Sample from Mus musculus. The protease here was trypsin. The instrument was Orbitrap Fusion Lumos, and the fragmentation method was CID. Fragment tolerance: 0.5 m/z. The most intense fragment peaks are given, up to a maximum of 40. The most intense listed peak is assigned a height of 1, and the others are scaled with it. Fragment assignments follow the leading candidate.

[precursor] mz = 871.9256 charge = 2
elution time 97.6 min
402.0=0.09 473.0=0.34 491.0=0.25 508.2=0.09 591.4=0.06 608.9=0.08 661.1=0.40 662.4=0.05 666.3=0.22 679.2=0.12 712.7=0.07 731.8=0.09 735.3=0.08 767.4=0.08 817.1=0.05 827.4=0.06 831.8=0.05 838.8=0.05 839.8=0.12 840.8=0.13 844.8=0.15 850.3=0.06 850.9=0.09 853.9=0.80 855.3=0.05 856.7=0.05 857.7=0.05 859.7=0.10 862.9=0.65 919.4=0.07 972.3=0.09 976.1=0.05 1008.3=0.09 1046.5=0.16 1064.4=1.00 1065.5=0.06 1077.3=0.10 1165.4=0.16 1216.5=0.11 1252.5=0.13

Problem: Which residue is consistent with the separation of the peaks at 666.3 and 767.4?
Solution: Observed 101.1, residue mass 101.0, matched to threonine (T).

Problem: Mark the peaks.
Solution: 402.0 (b3-H2O); 473.0 (b4-H2O); 491.0 (b4); 508.2 (y2); 661.1 (b6-H2O); 662.4 (y11++); 666.3 (y4); 679.2 (b6); 712.7 (y12++); 767.4 (y5); 862.9 (parent-H2O++); 976.1 (b9); 1046.5 (y8-H2O); 1064.4 (y8); 1065.5 (y8 13C); 1077.3 (b10); 1165.4 (y9); 1252.5 (y10)

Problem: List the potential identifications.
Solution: [+42.0106]-M[+15.9949]ETASTPEATGTGK[+304.2071]
Confidence in the match: 99%

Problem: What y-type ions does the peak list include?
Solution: y2, y4, y5, y8, y9, y10, y11 and y12.

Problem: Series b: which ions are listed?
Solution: b4, b6, b9 and b10.

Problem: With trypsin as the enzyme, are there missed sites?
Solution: Missed sites: 0.